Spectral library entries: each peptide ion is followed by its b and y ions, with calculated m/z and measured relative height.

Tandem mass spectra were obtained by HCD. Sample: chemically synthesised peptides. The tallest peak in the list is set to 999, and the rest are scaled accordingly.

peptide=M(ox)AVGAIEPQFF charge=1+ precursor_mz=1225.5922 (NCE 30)
(166.09,83) <y1>
(219.08,228) <b2>
(313.15,98) <y2>
(318.15,419) <b3>
(375.17,105) <b4>
(441.21,78) <y3>
(446.21,405) <b5>
(538.27,999) <y4>
(559.29,198) <b6>
(667.31,77) <y5>
(688.33,161) <b7>
(908.45,9) <y8>
(913.44,14) <b9>
(1060.51,14) <b10>

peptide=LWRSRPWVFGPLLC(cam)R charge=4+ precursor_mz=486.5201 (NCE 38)
(175.12,250) <y1>
(224.62,26) <y3²⁺>
(329.69,33) <y5²⁺>
(335.15,254) <y2>
(448.23,581) <y3>
(491.77,92) <b7²⁺>
(541.31,123) <b8²⁺>
(561.32,230) <y4>
(614.84,117) <b9²⁺>
(643.35,999) <b10²⁺>
(658.37,45) <y5>
(691.88,56) <b11²⁺>
(715.39,41) <y6>
(748.42,37) <b12²⁺>

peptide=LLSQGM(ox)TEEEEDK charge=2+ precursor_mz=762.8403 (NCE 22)
(147.11,27) <y1>
(227.18,274) <b2>
(262.14,80) <y2>
(314.21,73) <b3>
(391.18,38) <y3>
(442.27,53) <b4>
(520.22,55) <y4>
(606.24,86) <y10²⁺>
(646.32,25) <b6>
(649.27,57) <y5>
(649.76,999) <y11²⁺>
(706.30,159) <y12²⁺>
(747.37,25) <b7>
(778.31,38) <y6>
(879.36,102) <y7>
(1005.46,28) <b9>
(1026.39,54) <y8>
(1083.41,294) <y9>
(1134.50,24) <b10>
(1211.47,107) <y10>
(1263.54,36) <b11>
(1298.51,419) <y11>

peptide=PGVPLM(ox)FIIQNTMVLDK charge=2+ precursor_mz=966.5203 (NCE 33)
(147.11,441) <y1>
(155.08,982) <b2>
(254.15,589) <b3>
(262.14,420) <y2>
(375.22,557) <y3>
(474.29,362) <y4>
(706.38,122) <y6>
(820.42,204) <y7>
(839.95,547) <y14²⁺>
(871.47,120) <b8>
(948.48,730) <y8>
(1061.57,999) <y9>
(1174.65,404) <y10>
(1321.72,373) <y11>

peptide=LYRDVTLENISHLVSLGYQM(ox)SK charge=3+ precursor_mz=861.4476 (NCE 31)
(147.11,158) <y1>
(217.13,83) <b3²⁺>
(234.14,158) <y2>
(381.18,190) <y3>
(495.77,117) <b8²⁺>
(509.24,111) <y4>
(552.79,227) <b9²⁺>
(639.83,263) <y11²⁺>
(652.85,106) <b11²⁺>
(672.30,98) <y5>
(683.35,97) <y12²⁺>
(721.38,698) <b12²⁺>
(729.32,370) <y6>
(748.40,129) <b6>
(777.92,999) <b13²⁺>
(827.45,508) <b14²⁺>
(842.41,154) <y7>
(870.97,290) <b15²⁺>
(929.44,616) <y8>
(956.02,261) <b17²⁺>
(990.53,183) <b8>
(1028.51,681) <y9>
(1037.55,162) <b18²⁺>
(1104.57,491) <b9>
(1141.59,249) <y10>
(1217.65,292) <b10>
(1278.65,156) <y11>
(1304.68,653) <b11>

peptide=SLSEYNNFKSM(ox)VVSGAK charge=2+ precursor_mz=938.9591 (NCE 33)
(147.11,300) <y1>
(201.12,521) <b2>
(218.15,169) <y2>
(275.17,372) <y3>
(288.16,232) <b3>
(362.20,999) <y4>
(417.20,192) <b4>
(461.27,375) <y5>
(560.34,159) <y6>
(580.26,47) <b5>
(649.33,52) <y12²⁺>
(707.38,59) <y7>
(730.86,317) <y13²⁺>
(794.41,444) <y8>
(795.39,187) <y14²⁺>
(838.90,247) <y15²⁺>
(922.50,271) <y9>
(955.42,63) <b8>
(1069.57,190) <y10>
(1170.54,74) <b10>
(1183.61,140) <y11>
(1297.66,207) <y12>

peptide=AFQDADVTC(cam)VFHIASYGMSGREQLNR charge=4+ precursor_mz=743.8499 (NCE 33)
(175.12,216) <y1>
(219.11,547) <b2>
(289.16,26) <y2>
(347.17,172) <b3>
(436.74,19) <y7²⁺>
(462.20,100) <b4>
(480.25,52) <y8²⁺>
(530.30,80) <y4>
(533.24,24) <b5>
(573.62,181) <y15³⁺>
(574.29,190) <y10²⁺>
(622.64,93) <y16³⁺>
(648.26,26) <b6>
(655.66,76) <y17³⁺>
(655.82,112) <y11²⁺>
(659.35,32) <y5>
(699.33,303) <y12²⁺>
(709.01,303) <y18³⁺>
(734.85,999) <y13²⁺>
(742.69,799) <y19³⁺>
(775.71,340) <y20³⁺>
(791.39,799) <y14²⁺>
(814.05,441) <y21³⁺>
(837.73,298) <y22³⁺>
(859.92,831) <y15²⁺>
(876.08,451) <y23³⁺>
(913.41,694) <b16²⁺>
(918.76,45) <y24³⁺>
(933.46,909) <y16²⁺>
(982.99,309) <y17²⁺>
(1063.01,415) <y18²⁺>
(1113.53,611) <y19²⁺>
(1163.06,91) <y20²⁺>
(1220.58,59) <y21²⁺>
(1256.10,45) <y22²⁺>

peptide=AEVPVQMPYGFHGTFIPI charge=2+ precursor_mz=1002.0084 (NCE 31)
(201.09,356) <b2>
(229.15,999) <y2>
(300.16,66) <b3>
(342.24,21) <y3>
(397.21,55) <b4>
(496.28,16) <b5>
(624.34,24) <b6>
(755.38,33) <b7>
(784.44,27) <y7>
(852.43,10) <b8>
(852.43,10) <y15²⁺>
(931.50,2) <y8>
(988.53,11) <y9>
(1219.58,5) <b11>
(1248.64,117) <y11>
(1356.64,11) <b12>
(1379.68,50) <y12>
(1413.66,3) <b13>
(1507.74,15) <y13>
(1514.71,9) <b14>
(1606.81,7) <y14>
(1661.78,27) <b15>
(1703.86,36) <y15>
(1774.86,29) <b16>

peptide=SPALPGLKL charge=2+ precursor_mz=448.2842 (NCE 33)
(132.10,32) <y1>
(185.09,335) <b2>
(256.13,724) <b3>
(260.20,259) <y2>
(264.18,45) <y5²⁺>
(320.72,3) <y6²⁺>
(369.21,103) <b4>
(373.28,41) <y3>
(404.77,156) <y8²⁺>
(430.30,62) <y4>
(523.29,28) <b6>
(527.36,999) <y5>
(636.37,14) <b7>
(640.44,165) <y6>
(711.48,208) <y7>
(808.53,30) <y8>

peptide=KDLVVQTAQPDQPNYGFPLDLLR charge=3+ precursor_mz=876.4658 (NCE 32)
(175.12,242) <y1>
(363.73,101) <y6²⁺>
(401.29,363) <y3>
(456.28,122) <b4>
(516.31,137) <y4>
(555.35,212) <b5>
(683.41,112) <b6>
(726.45,999) <y6>
(784.46,146) <b7>
(855.49,291) <b8>
(873.52,235) <y7>
(930.54,743) <y8>
(983.55,477) <b9>
(1093.60,408) <y9>
(1195.63,148) <b11>
(1207.65,244) <y10>
(1304.70,673) <y11>
(1323.69,222) <b12>

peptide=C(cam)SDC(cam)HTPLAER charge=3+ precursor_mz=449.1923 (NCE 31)
(175.12,258) <y1>
(188.10,7) <y3²⁺>
(248.07,64) <b2>
(293.17,213) <y5²⁺>
(304.16,52) <y2>
(330.60,136) <b5²⁺>
(343.70,35) <y6²⁺>
(363.10,67) <b3>
(375.20,350) <y3>
(381.12,92) <b6²⁺>
(412.22,57) <y7²⁺>
(488.28,219) <y4>
(492.24,102) <y8²⁺>
(585.34,999) <y5>
(593.27,141) <y10²⁺>
(660.19,76) <b5>
(686.38,179) <y6>
(761.23,15) <b6>
(823.44,36) <y7>

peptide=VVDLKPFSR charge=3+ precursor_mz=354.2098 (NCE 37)
(175.12,147) <y1>
(199.14,17) <b2>
(253.64,40) <y4²⁺>
(262.15,50) <y2>
(314.17,5) <b3>
(317.69,23) <y5²⁺>
(374.23,4) <y6²⁺>
(409.22,83) <y3>
(431.74,3) <y7²⁺>
(506.27,999) <y4>
(634.37,112) <y5>
(747.45,44) <y6>
(862.48,29) <y7>

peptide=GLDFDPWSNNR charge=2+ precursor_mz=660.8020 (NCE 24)
(171.11,100) <b2>
(175.12,12) <y1>
(286.14,295) <b3>
(289.16,21) <y2>
(387.19,187) <y6²⁺>
(403.20,40) <y3>
(433.21,53) <b4>
(444.70,37) <y7²⁺>
(490.24,105) <y4>
(518.24,24) <y8²⁺>
(548.24,241) <b5>
(575.75,45) <y9²⁺>
(632.29,9) <y10²⁺>
(645.29,9) <b6>
(676.32,59) <y5>
(773.37,999) <y6>
(831.37,38) <b7>
(888.40,313) <y7>
(918.40,11) <b8>
(1032.44,3) <b9>
(1035.46,119) <y8>
(1150.49,122) <y9>

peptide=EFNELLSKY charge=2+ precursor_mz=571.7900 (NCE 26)
(182.08,406) <y1>
(277.12,189) <b2>
(310.18,384) <y2>
(391.16,68) <b3>
(397.21,999) <y3>
(433.73,62) <y7²⁺>
(481.25,23) <b8²⁺>
(507.27,50) <y8²⁺>
(510.29,928) <y4>
(520.20,98) <b4>
(623.38,615) <y5>
(633.29,106) <b5>
(746.37,89) <b6>
(752.42,276) <y6>
(833.40,65) <b7>
(866.46,655) <y7>
(961.50,26) <b8>
(1013.53,50) <y8>